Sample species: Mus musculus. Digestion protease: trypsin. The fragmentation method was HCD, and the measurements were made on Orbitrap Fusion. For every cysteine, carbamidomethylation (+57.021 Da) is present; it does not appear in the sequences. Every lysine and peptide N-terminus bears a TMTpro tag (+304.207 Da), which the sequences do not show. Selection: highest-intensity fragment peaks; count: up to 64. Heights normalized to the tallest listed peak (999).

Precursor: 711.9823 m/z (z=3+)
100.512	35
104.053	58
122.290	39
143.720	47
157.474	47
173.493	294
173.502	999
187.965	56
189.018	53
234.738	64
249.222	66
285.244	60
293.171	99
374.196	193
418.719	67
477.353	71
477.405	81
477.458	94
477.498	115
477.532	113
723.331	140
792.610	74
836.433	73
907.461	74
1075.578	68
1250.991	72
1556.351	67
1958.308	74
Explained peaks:
ion	m/z
y7	723.33
b6	836.43
b7 +A	907.46
Imm-M	104.05
Best candidate: AACSAAAMEEDSEASSSR
Estimated confidence: possible, 60%
Other candidates: none